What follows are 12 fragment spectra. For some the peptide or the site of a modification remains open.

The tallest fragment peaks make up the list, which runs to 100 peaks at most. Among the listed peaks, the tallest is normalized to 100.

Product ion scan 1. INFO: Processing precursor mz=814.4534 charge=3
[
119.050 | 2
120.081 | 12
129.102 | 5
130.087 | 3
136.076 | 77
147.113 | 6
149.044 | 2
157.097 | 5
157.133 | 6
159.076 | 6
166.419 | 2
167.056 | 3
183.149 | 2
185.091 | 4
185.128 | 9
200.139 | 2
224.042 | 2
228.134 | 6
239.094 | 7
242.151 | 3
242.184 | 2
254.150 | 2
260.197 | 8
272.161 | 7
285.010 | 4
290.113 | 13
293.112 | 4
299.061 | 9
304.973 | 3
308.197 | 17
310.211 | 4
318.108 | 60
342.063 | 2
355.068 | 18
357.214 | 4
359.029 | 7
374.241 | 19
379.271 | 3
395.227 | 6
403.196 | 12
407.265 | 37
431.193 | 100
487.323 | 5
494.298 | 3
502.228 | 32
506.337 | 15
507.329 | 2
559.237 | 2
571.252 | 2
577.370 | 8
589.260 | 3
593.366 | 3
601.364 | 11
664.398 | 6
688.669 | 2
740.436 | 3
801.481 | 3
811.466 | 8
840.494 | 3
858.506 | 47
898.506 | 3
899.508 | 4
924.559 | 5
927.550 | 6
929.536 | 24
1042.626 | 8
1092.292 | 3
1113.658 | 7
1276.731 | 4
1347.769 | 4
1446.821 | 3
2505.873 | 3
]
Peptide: GN[Ammonia-loss]YLASPPLVVAYALAGTVNINLK, probability 70%
Assignments: y1 +K at 147.113, y2 +L at 260.197, y3 +N at 374.241, y4 +I at 487.323, y5 +N at 601.364, y7 +TV at 801.481, y8 +G at 858.506, y9 +A at 929.536, y10 +L at 1042.626, y11 +A at 1113.658, y12 +Y at 1276.731, y13 +A at 1347.769, y14 +V at 1446.821, b3 +GN[Ammonia-loss]Y at 318.108, b4 +L at 431.193, b5 +A at 502.228, b6 +S at 589.260, y1-H2O at 129.102, y1-NH3 at 130.087, y2-H2O at 242.184, y3-NH3 at 357.214, y8-H2O at 840.494, b6-H2O at 571.252, a3 at 290.113, a4 at 403.196, int. SP-CO at 157.097, int. LA-CO at 157.133, int. AS at 159.076, int. SP at 185.091, int. LA at 185.128, int. NI-CO at 200.139, int. NI at 228.134, int. LAG at 242.151, int. LAS-H2O at 254.150, int. LAS at 272.161, int. PPL at 308.197, int. PLV at 310.211, int. SPPL at 395.227, int. PPLV at 407.265, int. PPLVV at 506.337, int. PPLVVA at 577.370, immonium Y at 136.076

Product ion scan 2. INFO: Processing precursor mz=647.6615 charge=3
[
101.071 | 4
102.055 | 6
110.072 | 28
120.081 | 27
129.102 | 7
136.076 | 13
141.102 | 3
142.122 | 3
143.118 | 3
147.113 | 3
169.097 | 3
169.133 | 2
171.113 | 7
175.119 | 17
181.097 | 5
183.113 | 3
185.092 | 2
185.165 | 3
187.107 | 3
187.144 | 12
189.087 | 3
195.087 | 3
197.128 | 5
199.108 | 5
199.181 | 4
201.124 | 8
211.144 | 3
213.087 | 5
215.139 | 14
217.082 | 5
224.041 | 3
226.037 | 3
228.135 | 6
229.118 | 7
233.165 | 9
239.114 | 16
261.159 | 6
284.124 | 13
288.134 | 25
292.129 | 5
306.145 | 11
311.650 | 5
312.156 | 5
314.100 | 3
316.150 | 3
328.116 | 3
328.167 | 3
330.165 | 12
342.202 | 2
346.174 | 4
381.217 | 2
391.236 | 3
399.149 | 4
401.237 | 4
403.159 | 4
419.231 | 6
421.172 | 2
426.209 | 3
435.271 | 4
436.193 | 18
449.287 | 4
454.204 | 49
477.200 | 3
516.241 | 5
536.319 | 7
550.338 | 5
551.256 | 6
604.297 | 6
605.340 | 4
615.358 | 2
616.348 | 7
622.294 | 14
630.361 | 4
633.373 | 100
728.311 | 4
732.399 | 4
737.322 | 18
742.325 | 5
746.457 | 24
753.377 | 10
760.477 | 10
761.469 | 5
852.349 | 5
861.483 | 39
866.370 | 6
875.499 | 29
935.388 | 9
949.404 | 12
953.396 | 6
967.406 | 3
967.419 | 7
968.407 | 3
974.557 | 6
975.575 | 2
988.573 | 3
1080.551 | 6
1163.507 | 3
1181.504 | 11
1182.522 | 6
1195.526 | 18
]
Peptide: no peptide assigned

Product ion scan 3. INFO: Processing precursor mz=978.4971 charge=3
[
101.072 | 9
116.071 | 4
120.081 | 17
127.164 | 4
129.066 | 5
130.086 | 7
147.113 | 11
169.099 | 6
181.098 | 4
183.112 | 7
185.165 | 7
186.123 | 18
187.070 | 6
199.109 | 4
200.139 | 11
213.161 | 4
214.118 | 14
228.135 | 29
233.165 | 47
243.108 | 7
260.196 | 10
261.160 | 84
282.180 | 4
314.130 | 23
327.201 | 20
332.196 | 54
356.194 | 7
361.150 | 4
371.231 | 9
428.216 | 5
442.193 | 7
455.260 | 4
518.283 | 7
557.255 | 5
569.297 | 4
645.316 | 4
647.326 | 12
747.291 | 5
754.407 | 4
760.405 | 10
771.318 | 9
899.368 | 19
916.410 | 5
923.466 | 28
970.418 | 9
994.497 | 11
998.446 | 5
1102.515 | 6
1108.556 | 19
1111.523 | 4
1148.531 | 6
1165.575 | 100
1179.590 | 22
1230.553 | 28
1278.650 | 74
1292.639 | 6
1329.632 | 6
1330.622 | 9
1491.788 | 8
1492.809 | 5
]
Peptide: IFAPTDQEGE[Methyl]QVINVIGNAYIEEEIK, probability 40%; alternatively IFAPTDQE[Methyl]GEQVINVIGNAYIEEEIK, probability 40%
Assignments (first sequence): y1 +K at 147.113, y2 +I at 260.196, y4 +EE at 518.283, y5 +E at 647.326, y6 +I at 760.405, y7 +Y at 923.466, y8 +A at 994.497, y9 +N at 1108.556, y10 +G at 1165.575, y11 +I at 1278.650, y13 +NV at 1491.788, b2 +IF at 261.160, b3 +A at 332.196, b6 +PTD at 645.316, b10 at 1102.515, b11 +Q at 1230.553, b12 +V at 1329.632, y1-NH3 at 130.086, y3-H2O at 371.231, y10-NH3 at 1148.531, y23-H2O(2+) at 1292.639, a2 at 233.165, int. AP at 169.099, int. PT-H2O at 181.098, int. VI-CO at 185.165, int. NV-CO at 186.123, int. EG at 187.070, int. PT at 199.109, int. QV-CO at 200.139, int. VI at 213.161, int. NV at 214.118, int. QV at 228.135, int. GNA at 243.108, int. VIN at 327.201, int. IGNA at 356.194, int. GE[Methyl]QV at 428.216, int. PTDQ at 442.193, int. QVIN at 455.260, immonium Q at 101.072, immonium F at 120.081

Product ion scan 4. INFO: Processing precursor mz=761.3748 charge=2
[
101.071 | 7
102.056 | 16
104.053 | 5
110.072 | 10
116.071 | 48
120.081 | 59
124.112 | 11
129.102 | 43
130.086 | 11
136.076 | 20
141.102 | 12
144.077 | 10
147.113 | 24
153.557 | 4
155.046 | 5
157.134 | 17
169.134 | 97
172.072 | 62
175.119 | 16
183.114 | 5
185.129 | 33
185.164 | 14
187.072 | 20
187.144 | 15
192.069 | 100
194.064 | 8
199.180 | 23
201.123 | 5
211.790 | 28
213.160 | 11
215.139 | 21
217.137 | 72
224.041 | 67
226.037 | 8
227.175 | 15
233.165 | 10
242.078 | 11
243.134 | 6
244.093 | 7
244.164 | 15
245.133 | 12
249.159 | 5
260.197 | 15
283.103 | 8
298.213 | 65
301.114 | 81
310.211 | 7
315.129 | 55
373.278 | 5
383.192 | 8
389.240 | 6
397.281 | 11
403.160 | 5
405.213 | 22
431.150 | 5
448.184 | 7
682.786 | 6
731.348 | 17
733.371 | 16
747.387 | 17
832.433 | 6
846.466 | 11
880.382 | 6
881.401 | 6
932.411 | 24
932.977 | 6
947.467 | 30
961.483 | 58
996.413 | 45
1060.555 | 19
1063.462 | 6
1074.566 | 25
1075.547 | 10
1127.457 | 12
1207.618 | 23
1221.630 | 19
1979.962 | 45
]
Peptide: no reliable match

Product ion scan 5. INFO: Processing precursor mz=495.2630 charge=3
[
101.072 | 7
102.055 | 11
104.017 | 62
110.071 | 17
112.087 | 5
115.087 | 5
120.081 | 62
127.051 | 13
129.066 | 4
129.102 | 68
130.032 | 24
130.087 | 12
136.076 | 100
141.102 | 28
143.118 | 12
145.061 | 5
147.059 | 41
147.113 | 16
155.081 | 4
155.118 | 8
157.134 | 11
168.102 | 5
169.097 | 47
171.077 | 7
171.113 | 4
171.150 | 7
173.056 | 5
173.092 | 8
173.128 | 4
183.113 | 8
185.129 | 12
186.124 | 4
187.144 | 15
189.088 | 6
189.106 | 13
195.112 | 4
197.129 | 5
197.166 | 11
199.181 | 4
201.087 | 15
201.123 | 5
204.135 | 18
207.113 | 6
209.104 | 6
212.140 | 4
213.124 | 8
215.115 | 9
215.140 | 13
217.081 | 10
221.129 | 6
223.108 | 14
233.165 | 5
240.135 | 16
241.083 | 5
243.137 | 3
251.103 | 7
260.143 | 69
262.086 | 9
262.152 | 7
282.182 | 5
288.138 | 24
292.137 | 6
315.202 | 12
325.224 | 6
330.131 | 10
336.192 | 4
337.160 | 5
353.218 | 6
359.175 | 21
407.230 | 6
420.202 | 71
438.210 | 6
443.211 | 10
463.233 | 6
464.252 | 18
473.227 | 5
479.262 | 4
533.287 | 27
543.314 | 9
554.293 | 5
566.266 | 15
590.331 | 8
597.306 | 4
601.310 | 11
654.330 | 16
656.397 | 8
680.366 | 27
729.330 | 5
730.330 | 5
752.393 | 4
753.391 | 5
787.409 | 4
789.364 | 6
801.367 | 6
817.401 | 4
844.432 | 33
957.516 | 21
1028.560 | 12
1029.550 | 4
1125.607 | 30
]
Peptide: C[+71.0371]LAPALGSVHGPYK, probability 90%
Assignments: y1 +K at 147.113, y3 +PY at 407.230, y4 +G at 464.252, y5 +H at 601.310, y7 +SV at 787.409, y8 +G at 844.432, y9 +L at 957.516, y9(2+) at 479.262, y10 +A at 1028.560, y11 +P at 1125.607, b2 +C[+71.0371]L at 288.138, b3 +A at 359.175, y1-H2O at 129.102, y1-NH3 at 130.087, a1 at 147.059, a2 at 260.143, int. APA at 240.135, int. LAP at 282.182, int. LAPA at 353.218, immonium H at 110.071, immonium Y at 136.076

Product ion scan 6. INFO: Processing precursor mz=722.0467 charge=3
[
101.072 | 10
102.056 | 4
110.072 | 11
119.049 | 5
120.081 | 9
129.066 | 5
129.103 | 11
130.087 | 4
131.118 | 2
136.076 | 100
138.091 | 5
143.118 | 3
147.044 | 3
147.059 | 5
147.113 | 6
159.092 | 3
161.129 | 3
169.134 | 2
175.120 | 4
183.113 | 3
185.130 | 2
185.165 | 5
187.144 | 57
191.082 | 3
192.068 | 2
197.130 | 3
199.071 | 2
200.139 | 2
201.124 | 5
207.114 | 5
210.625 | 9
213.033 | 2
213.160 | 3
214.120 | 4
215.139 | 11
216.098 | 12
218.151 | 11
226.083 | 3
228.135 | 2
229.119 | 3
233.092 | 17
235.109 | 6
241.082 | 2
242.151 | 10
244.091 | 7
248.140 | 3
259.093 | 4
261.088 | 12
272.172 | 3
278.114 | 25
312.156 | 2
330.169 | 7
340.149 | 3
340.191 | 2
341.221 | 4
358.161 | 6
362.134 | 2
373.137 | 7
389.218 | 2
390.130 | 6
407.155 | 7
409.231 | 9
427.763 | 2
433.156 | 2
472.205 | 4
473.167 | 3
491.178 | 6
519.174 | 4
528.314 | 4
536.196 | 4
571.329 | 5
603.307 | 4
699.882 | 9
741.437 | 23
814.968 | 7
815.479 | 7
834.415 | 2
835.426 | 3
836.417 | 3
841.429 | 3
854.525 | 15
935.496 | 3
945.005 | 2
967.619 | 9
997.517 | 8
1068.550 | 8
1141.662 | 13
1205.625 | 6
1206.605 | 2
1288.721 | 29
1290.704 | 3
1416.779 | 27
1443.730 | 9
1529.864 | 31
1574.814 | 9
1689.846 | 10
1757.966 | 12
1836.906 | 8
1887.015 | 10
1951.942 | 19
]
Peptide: no confident match

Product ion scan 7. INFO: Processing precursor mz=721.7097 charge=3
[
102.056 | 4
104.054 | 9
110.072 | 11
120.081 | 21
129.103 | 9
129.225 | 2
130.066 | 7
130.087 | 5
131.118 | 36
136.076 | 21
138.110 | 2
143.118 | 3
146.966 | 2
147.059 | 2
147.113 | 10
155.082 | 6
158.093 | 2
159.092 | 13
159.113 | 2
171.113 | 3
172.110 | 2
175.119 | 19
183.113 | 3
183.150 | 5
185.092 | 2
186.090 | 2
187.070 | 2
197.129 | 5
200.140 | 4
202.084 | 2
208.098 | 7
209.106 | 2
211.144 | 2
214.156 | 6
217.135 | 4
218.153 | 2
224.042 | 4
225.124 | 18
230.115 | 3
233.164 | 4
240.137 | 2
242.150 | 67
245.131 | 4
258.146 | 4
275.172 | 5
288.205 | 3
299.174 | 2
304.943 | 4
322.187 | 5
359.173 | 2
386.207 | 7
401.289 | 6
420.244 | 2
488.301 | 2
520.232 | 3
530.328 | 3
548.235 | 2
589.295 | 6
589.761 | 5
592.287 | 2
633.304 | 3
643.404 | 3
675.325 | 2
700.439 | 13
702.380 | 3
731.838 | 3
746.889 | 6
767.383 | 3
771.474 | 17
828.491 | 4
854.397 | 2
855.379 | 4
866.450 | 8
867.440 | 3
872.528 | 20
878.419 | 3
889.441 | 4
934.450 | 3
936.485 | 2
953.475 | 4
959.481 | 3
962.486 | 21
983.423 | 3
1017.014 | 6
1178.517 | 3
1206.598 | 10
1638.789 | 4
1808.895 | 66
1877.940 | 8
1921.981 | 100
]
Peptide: LQIGGSDQWGNITAGLELIR + a sodium ion in place of a proton (+21.982 Da) (site open), probability 90%
Assignments: y1 +R at 175.119, y2 +I at 288.205, y3 +L at 401.289, y4 +E at 530.328, y5 +L at 643.404, y6 +G at 700.439, y7 +A at 771.474, y8 +T at 872.528, y17 at 1808.895, y18 +I at 1921.981, b2 +LQ at 242.150, b11 at 1178.517, y1-NH3 at 158.093, y16-H2O(2+) at 867.440, y19-NH3(2+) at 1017.014, b2-NH3 at 225.124, a2 at 214.156, int. IG-CO at 143.118, int. IG at 171.113, int. GGS at 202.084, int. TAG at 230.115, int. QIG at 299.174, int. GNIT at 386.207, immonium E at 102.056, immonium W at 159.092

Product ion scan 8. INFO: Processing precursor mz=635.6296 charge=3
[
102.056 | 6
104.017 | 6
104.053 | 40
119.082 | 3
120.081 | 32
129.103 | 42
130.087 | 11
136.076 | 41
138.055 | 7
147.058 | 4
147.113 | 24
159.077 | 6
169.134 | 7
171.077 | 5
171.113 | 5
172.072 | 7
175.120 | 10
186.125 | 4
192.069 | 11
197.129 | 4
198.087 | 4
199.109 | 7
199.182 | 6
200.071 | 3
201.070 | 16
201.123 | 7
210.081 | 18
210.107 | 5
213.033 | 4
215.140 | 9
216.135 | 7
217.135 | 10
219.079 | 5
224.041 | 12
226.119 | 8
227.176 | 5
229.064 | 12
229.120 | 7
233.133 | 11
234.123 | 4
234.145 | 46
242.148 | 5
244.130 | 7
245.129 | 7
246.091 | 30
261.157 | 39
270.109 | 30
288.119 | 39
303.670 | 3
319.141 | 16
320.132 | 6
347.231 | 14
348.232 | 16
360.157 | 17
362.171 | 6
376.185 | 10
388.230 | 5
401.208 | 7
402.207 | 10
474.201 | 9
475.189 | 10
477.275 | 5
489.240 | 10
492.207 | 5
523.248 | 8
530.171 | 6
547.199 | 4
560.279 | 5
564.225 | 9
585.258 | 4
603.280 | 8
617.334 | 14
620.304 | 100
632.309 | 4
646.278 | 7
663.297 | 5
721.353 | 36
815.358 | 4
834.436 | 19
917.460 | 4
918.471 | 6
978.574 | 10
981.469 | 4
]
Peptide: MNFGNVSTAM[Oxidation]ITPFDNK picked at isotope +2, probability 99%
Modified residues: oxidation on M10 | Cleavages seen: 11 of 16 | Residues whose order the peaks leave open: M1-N2, F3-N5, S7-A9
Assignments: y1 +K at 147.113, y2 +N at 261.157, y3 +D at 376.185, y4 +F at 523.248, y5 +P at 620.304, y6 +T at 721.353, y7 +I at 834.436, y8 +M[Oxidation] at 981.469, b2 +MN at 246.091, b5 +FGN at 564.225, b6 +V at 663.297, y1-H2O at 129.103, y1-NH3 at 130.087, y2-NH3 at 244.130, y5-NH3 at 603.280, b2-NH3 at 229.064, b5-NH3 at 547.199, int. NFG at 319.141, int. PFD at 360.157, int. PFDN at 474.201, immonium M at 104.053, immonium F at 120.081

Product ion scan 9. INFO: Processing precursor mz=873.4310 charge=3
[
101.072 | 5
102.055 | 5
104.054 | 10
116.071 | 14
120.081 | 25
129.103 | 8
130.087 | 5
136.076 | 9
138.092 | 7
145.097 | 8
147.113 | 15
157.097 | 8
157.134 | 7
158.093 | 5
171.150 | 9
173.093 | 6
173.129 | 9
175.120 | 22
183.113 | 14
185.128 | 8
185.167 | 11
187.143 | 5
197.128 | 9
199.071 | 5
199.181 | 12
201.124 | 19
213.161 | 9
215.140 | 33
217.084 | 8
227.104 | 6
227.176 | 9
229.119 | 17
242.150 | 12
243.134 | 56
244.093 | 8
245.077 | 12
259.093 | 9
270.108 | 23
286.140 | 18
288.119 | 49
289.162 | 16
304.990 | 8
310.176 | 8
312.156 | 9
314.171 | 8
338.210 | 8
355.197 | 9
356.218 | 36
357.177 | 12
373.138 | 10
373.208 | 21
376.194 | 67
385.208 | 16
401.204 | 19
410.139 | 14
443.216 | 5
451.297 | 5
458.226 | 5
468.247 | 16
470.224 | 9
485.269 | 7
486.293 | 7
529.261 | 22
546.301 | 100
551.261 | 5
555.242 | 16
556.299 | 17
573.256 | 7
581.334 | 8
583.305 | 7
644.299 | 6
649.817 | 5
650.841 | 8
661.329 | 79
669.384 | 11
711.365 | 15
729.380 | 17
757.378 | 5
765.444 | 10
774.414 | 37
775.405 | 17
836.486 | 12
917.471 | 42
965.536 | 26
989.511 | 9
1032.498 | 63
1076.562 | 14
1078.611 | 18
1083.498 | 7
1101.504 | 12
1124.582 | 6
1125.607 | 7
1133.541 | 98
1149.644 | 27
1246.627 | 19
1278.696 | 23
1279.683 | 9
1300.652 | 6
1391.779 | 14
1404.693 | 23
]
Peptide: ATDLQSIQDEISALTDE[Methyl]IDGISNR, probability 90%
Modified residues: methylation on E17 | Error: -0.3 ppm | Cleavages seen: 17 of 23 | Residues whose order the peaks leave open: A1-T2, S6-I7, Q8-E10, S12-A13, G20-I21
Assignments: y1 +R at 175.120, y2 +N at 289.162, y3 +S at 376.194, y5 +GI at 546.301, y6 +D at 661.329, y7 +I at 774.414, y8 +E[Methyl] at 917.471, y9 +D at 1032.498, y10 +T at 1133.541, y11 +L at 1246.627, y13 +SA at 1404.693, b2 +AT at 173.093, b3 +D at 288.119, b4 +L at 401.204, b5 +Q at 529.261, b7 +SI at 729.380, b10 +QDE at 1101.504, y1-NH3 at 158.093, y6-NH3 at 644.299, y7-NH3 at 757.378, y12-NH3 at 1300.652, b3-H2O at 270.108, b7-H2O at 711.365, b10-H2O at 1083.498, a2 at 145.097, a4 at 373.208, int. AL-CO at 157.134, int. SI-CO at 173.129, int. SI-H2O at 183.113, int. AL at 185.128, int. LT-CO at 187.143, int. LT-H2O at 197.128, int. TD-H2O at 199.071, int. SI at 201.124, int. LT at 215.140, int. TD at 217.084, int. DL at 229.119, int. LQ at 242.150, int. EI at 243.134, int. QD at 244.093, int. DE at 245.077, int. DE[Methyl] at 259.093, int. IDG at 286.140, int. DLQ at 357.177, int. QDE at 373.138, int. TDLQ at 458.226, immonium Q at 101.072, immonium E at 102.055

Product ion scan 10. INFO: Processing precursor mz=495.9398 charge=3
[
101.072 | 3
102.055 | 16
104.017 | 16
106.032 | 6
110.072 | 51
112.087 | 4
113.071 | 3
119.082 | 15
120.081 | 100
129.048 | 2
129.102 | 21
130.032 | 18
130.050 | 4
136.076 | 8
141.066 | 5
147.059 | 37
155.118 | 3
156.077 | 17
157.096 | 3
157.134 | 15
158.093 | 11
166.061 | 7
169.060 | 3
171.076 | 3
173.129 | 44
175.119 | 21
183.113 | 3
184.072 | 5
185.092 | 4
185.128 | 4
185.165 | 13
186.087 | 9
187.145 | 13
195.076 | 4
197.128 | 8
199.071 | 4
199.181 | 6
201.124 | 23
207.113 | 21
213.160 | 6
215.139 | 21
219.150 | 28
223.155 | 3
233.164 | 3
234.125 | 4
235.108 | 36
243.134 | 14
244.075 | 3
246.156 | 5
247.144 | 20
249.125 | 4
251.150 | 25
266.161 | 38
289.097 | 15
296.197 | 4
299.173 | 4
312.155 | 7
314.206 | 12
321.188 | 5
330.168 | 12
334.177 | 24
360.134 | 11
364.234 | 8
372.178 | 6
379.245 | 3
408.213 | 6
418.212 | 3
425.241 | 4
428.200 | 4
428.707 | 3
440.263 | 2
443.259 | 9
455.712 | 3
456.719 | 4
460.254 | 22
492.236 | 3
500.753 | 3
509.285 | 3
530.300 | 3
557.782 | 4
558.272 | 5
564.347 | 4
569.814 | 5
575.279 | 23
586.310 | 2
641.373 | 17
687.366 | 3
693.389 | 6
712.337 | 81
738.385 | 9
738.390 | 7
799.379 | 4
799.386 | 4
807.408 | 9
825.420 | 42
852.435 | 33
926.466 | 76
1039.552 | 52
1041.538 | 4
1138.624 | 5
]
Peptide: ISFVITIHDAE[Methyl]AR, probability 85%
Modified residues: methylation on E11 | Error: -0.8 ppm | Cleavages seen: 10 of 12 | Residues whose order the peaks leave open: I1-S2, A10-E11
Assignments: y1 +R at 175.119, y2 +A at 246.156, y4 +AE[Methyl] at 460.254, y5 +D at 575.279, y6 +H at 712.337, y7 +I at 825.420, y8 +T at 926.466, y9 +I at 1039.552, y10 +V at 1138.624, y10(2+) at 569.814, b2 +IS at 201.124, y1-NH3 at 158.093, y7-H2O at 807.408, b2-H2O at 183.113, a2 at 173.129, int. VI-CO at 185.165, int. IT-CO at 187.145, int. IT-H2O at 197.128, int. SF-CO at 207.113, int. VI at 213.160, int. IT at 215.139, int. FV-CO at 219.150, int. IH-CO at 223.155, int. SF at 235.108, int. FV at 247.144, int. IH at 251.150, int. VIT-H2O at 296.197, int. VIT at 314.206, int. SFV at 334.177, immonium H at 110.072, immonium R-NH3 at 112.087, immonium F at 120.081

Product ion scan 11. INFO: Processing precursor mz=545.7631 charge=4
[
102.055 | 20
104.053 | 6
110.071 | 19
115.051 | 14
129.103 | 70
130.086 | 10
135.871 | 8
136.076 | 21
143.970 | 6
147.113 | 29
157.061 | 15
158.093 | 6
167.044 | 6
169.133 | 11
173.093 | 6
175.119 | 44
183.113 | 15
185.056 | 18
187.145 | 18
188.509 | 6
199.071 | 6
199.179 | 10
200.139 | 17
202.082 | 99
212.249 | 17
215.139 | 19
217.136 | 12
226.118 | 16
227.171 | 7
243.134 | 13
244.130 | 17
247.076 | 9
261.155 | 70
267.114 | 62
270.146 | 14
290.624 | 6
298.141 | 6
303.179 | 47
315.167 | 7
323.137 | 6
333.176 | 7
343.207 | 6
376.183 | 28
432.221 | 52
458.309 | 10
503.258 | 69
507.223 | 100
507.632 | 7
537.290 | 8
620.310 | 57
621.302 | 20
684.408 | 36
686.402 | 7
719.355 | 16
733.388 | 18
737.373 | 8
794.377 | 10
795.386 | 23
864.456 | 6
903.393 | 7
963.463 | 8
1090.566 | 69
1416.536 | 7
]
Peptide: KAEGARSN[+0.9840]IEC[+71.0371]DTLIMDNK, probability 90%
Assignments: y1 +K at 147.113, y2 +N at 261.155, y3 +D at 376.183, y4 +M at 507.223, y5 +I at 620.310, y6 +L at 733.388, b2 +KA at 200.139, y1-H2O at 129.103, y1-NH3 at 130.086, y2-NH3 at 244.130, b2-NH3 at 183.113, immonium E at 102.055, immonium M at 104.053

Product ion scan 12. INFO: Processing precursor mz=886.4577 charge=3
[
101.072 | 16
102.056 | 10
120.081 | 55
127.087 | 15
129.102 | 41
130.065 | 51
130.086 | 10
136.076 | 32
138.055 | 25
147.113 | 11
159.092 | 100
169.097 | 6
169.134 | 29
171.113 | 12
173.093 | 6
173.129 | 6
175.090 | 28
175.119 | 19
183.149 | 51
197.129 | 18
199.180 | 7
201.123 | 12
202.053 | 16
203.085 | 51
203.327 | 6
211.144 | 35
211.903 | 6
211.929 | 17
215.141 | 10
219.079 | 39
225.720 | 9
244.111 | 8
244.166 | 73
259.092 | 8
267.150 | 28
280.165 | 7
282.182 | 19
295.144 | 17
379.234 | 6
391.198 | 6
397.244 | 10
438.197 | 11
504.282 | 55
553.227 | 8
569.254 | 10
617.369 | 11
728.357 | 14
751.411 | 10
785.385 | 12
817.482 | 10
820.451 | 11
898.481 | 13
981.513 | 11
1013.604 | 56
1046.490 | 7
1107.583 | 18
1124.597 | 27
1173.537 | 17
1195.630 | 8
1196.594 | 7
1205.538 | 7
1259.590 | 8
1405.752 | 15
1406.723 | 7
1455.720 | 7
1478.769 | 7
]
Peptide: TPPDQTFVSAEWGVQPVTVLPYPK picked at isotope +1, probability 70%; alternatively TPPDQTFVSAEWGVQ[Deamidated]PVTVLPYPK, probability 20%
Assignments (first sequence): y1 +K at 147.113, y2 +P at 244.166, y4 +PY at 504.282, y5 +L at 617.369, y7 +TV at 817.482, y9 +PV at 1013.604, b11 at 1173.537, y1-H2O at 129.102, y1-NH3 at 130.086, a2 at 171.113, int. PVTV at 397.244, int. PPDQ at 438.197, immonium Q at 101.072, immonium E at 102.056, immonium F at 120.081, immonium Y at 136.076, immonium W at 159.092

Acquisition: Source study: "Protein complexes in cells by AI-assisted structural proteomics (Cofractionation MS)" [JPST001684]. Sample: Bacillus subtilis subsp. subtilis str. 168. The digestion used trypsin. Spectrometer: Q Exactive.